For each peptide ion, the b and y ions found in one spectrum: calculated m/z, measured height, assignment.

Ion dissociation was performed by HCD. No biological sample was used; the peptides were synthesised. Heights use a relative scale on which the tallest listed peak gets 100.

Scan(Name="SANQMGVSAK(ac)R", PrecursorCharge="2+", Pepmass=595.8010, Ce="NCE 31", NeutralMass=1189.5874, peaks=[
    (159.076, 7, "b2"),
    (175.119, 7, "y1"),
    (273.119, 7, "b3"),
    (345.224, 4, "y2"),
    (401.178, 11, "b4"),
    (416.262, 9, "y3"),
    (503.294, 42, "y4"),
    (516.766, 1, "y9++"),
    (532.218, 6, "b5"),
    (602.362, 14, "y5"),
    (659.383, 100, "y6"),
    (688.308, 1, "b7"),
    (790.424, 58, "y7"),
    (918.483, 14, "y8"),
    (1032.526, 5, "y9")
])

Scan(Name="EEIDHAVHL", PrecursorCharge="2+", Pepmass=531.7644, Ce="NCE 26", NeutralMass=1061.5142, peaks=[
    (132.102, 19, "y1"),
    (259.092, 51, "b2"),
    (269.161, 60, "y2"),
    (346.180, 24, "y6++"),
    (402.722, 52, "y7++"),
    (439.266, 30, "y4"),
    (466.217, 100, "b8++"),
    (467.243, 20, "y8++"),
    (576.325, 44, "y5"),
    (691.352, 67, "y6"),
    (794.368, 46, "b7"),
    (804.436, 40, "y7")
])

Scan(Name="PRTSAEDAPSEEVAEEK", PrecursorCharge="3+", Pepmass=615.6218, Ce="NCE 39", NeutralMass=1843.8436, peaks=[
    (147.113, 9, "y1"),
    (254.161, 7, "b2"),
    (257.143, 2, "b5++"),
    (276.155, 12, "y2"),
    (321.664, 5, "b6++"),
    (355.209, 2, "b3"),
    (379.177, 13, "b7++"),
    (405.198, 6, "y3"),
    (414.696, 2, "b8++"),
    (442.241, 5, "b4"),
    (476.235, 19, "y4"),
    (509.240, 7, "y9++"),
    (513.278, 15, "b5"),
    (575.304, 10, "y5"),
    (642.321, 17, "b6"),
    (704.346, 8, "y6"),
    (757.348, 100, "b7"),
    (828.385, 22, "b8"),
    (833.389, 7, "y7"),
    (920.421, 19, "y8"),
    (1017.474, 9, "y9"),
    (1141.512, 1, "b11")
])

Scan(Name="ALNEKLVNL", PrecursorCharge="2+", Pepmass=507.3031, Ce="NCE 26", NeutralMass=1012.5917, peaks=[
    (132.102, 24, "y1"),
    (185.128, 54, "b2"),
    (246.145, 42, "y2"),
    (299.171, 8, "b3"),
    (345.213, 4, "y3"),
    (384.734, 1, "b7++"),
    (415.243, 7, "y7++"),
    (428.214, 7, "b4"),
    (441.756, 6, "b8++"),
    (458.297, 2, "y4"),
    (471.785, 6, "y8++"),
    (556.309, 6, "b5"),
    (586.392, 14, "y5"),
    (669.393, 20, "b6"),
    (715.435, 17, "y6"),
    (768.461, 48, "b7"),
    (829.478, 100, "y7"),
    (882.504, 24, "b8"),
    (942.562, 2, "y8")
])

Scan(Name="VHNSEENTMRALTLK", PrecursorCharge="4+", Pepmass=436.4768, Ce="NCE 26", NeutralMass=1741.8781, peaks=[
    (147.113, 36, "y1"),
    (237.135, 47, "b2"),
    (260.197, 15, "y2"),
    (284.130, 10, "b5++"),
    (311.857, 3, "y8+++"),
    (351.178, 32, "b3"),
    (351.237, 7, "y6++"),
    (361.245, 13, "y3"),
    (416.757, 36, "y7++"),
    (438.210, 52, "b4"),
    (467.281, 60, "y8++"),
    (524.303, 100, "y9++"),
    (567.252, 44, "b5"),
    (588.824, 83, "y10++"),
    (653.345, 3, "y11++"),
    (696.295, 14, "b6"),
    (810.338, 2, "b7")
])

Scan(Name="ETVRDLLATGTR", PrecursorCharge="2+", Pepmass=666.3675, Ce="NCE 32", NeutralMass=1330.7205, peaks=[
    (175.119, 64, "y1"),
    (231.098, 14, "b2"),
    (276.167, 4, "y2"),
    (333.188, 14, "y3"),
    (434.236, 25, "y4"),
    (486.267, 21, "b4"),
    (501.788, 7, "y9++"),
    (505.273, 57, "y5"),
    (551.322, 14, "y10++"),
    (601.294, 43, "b5"),
    (601.846, 100, "y11++"),
    (618.357, 46, "y6"),
    (714.378, 14, "b6"),
    (731.441, 71, "y7"),
    (827.462, 32, "b7"),
    (846.468, 75, "y8"),
    (898.499, 39, "b8"),
    (999.547, 18, "b9"),
    (1056.568, 14, "b10"),
    (1157.616, 21, "b11")
])

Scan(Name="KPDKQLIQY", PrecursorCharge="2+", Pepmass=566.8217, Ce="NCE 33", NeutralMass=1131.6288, peaks=[
    (182.081, 100, "y1"),
    (226.155, 10, "b2"),
    (310.140, 42, "y2"),
    (341.182, 23, "b3"),
    (355.713, 10, "b6++"),
    (412.255, 14, "b7++"),
    (476.285, 15, "b8++"),
    (597.336, 16, "b5"),
    (710.420, 40, "b6"),
    (823.504, 70, "b7"),
    (1004.541, 21, "y8")
])

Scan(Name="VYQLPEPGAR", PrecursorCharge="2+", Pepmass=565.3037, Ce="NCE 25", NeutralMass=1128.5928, peaks=[
    (263.139, 11, "b2"),
    (313.666, 5, "y6++"),
    (391.198, 48, "b3"),
    (400.230, 10, "y4"),
    (434.238, 7, "y8++"),
    (504.282, 13, "b4"),
    (515.769, 4, "y9++"),
    (529.273, 2, "y5"),
    (626.326, 100, "y6"),
    (739.410, 26, "y7"),
    (867.468, 19, "y8")
])

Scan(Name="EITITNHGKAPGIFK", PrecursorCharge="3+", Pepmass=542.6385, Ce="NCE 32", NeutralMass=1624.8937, peaks=[
    (147.113, 12, "y1"),
    (243.134, 8, "b2"),
    (281.173, 4, "y5++"),
    (294.181, 28, "y2"),
    (344.182, 2, "b3"),
    (407.265, 1, "y3"),
    (409.250, 1, "y8++"),
    (464.287, 1, "y4"),
    (477.780, 28, "y9++"),
    (534.801, 16, "y10++"),
    (561.340, 26, "y5"),
    (585.325, 100, "y11++"),
    (610.325, 2, "b12++"),
    (632.377, 11, "y6"),
    (641.867, 43, "y12++"),
    (692.391, 86, "y13++"),
    (748.933, 1, "y14++"),
    (760.472, 5, "y7"),
    (817.493, 22, "y8"),
    (954.552, 8, "y9"),
    (1068.595, 3, "y10"),
    (1169.643, 4, "y11")
])

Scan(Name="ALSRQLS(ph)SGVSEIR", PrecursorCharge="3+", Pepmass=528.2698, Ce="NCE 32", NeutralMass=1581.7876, peaks=[
    (175.119, 24, "y1"),
    (185.128, 16, "b2"),
    (252.642, 4, "y4++"),
    (288.203, 36, "y2"),
    (302.177, 2, "y5++"),
    (417.246, 11, "y3"),
    (428.262, 5, "b4"),
    (504.278, 100, "y4"),
    (556.320, 8, "b5"),
    (603.346, 17, "y5"),
    (660.367, 27, "y6"),
    (669.404, 5, "b6"),
    (699.840, 19, "y12++"),
    (747.400, 8, "y7"),
    (980.456, 3, "b9")
])

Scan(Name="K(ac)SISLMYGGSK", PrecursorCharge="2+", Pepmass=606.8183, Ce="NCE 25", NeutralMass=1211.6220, peaks=[
    (147.113, 3, "y1"),
    (234.145, 3, "y2"),
    (258.145, 52, "b2"),
    (291.166, 4, "y3"),
    (348.188, 16, "y4"),
    (371.229, 30, "b3"),
    (458.261, 10, "b4"),
    (478.250, 2, "y9++"),
    (511.251, 24, "y5"),
    (571.345, 4, "b5"),
    (642.292, 36, "y6"),
    (702.385, 3, "b6"),
    (755.376, 31, "y7"),
    (842.408, 100, "y8"),
    (865.449, 1, "b7"),
    (955.492, 86, "y9"),
    (1042.524, 41, "y10")
])

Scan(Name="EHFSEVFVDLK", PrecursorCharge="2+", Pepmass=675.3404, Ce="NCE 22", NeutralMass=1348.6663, peaks=[
    (147.113, 12, "y1"),
    (260.197, 54, "y2"),
    (267.109, 100, "b2"),
    (375.224, 19, "y3"),
    (414.177, 38, "b3"),
    (474.292, 8, "y4"),
    (501.209, 4, "b4"),
    (545.746, 2, "b9++"),
    (610.819, 29, "y10++"),
    (621.361, 16, "y5"),
    (630.252, 6, "b5"),
    (720.429, 13, "y6"),
    (729.320, 7, "b6"),
    (849.472, 7, "y7"),
    (876.389, 3, "b7"),
    (936.504, 31, "y8"),
    (975.457, 4, "b8"),
    (1083.572, 54, "y9"),
    (1090.484, 13, "b9"),
    (1203.568, 4, "b10")
])

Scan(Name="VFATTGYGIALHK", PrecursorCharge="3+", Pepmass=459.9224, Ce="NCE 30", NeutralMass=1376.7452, peaks=[
    (147.113, 17, "y1"),
    (234.650, 2, "y4++"),
    (247.144, 46, "b2"),
    (284.172, 59, "y2"),
    (291.192, 3, "y5++"),
    (318.181, 5, "b3"),
    (319.703, 7, "y6++"),
    (397.256, 22, "y3"),
    (401.235, 12, "y7++"),
    (429.745, 14, "y8++"),
    (468.293, 67, "y4"),
    (480.269, 45, "y9++"),
    (530.793, 34, "y10++"),
    (566.311, 23, "y11++"),
    (577.298, 5, "b6"),
    (581.377, 18, "y5"),
    (638.398, 100, "y6"),
    (639.846, 10, "y12++"),
    (801.462, 37, "y7"),
    (858.483, 82, "y8"),
    (959.531, 54, "y9"),
    (1060.579, 18, "y10"),
    (1131.616, 3, "y11")
])

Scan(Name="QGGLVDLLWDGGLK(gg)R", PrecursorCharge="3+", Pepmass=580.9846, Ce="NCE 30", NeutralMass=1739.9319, peaks=[
    (175.119, 7, "y1"),
    (186.087, 5, "b2"),
    (243.109, 2, "b3"),
    (265.674, 3, "y3++"),
    (294.185, 3, "y4++"),
    (322.696, 3, "y5++"),
    (356.193, 2, "b4"),
    (380.209, 8, "y6++"),
    (417.257, 6, "y2"),
    (473.249, 28, "y7++"),
    (529.791, 5, "y8++"),
    (530.341, 3, "y3"),
    (570.288, 15, "b6"),
    (587.362, 12, "y4"),
    (643.846, 4, "y10++"),
    (644.384, 30, "y5"),
    (683.372, 20, "b7"),
    (693.380, 4, "y11++"),
    (759.411, 100, "y6"),
    (778.433, 17, "y13++"),
    (796.456, 12, "b8"),
    (945.490, 68, "y7"),
    (1058.574, 6, "y8")
])